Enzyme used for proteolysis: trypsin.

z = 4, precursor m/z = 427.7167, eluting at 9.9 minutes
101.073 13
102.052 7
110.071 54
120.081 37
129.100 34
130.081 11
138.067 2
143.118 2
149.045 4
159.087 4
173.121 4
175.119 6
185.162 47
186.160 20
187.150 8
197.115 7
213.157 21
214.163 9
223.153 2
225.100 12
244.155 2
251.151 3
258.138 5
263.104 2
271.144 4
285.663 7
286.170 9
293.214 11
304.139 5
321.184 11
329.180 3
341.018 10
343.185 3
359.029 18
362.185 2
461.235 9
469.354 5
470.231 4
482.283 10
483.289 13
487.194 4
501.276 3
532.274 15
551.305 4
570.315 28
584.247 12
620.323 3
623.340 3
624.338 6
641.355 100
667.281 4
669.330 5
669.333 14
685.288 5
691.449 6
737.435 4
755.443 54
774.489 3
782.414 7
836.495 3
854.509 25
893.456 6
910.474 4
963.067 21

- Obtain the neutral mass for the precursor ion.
  1706.838 Da, from (m/z − 1.00728) × 4.

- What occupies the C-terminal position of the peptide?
  K = lysine.

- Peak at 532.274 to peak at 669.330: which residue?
  Subtraction gives 137.056, which matches the residue mass of histidine (H) (137.059).

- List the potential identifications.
  PSHFDTLQLHAGQEK 0.99

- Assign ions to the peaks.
  110.071 H immonium, 120.081 F immonium, 304.139 b3-H2O, 461.235 y4, 487.194 internal SHFD, 532.274 y5, 584.247 b5, 620.323 y11(2+), 667.281 b6-H2O, 669.330 y6, 685.288 b6, 782.414 y7, 893.456 y8-NH3, 910.474 y8

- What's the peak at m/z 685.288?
  m/z 685.288, ion b6, the first 6 residues (PSHFDT), charge 1+.

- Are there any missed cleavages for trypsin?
  No missed sites.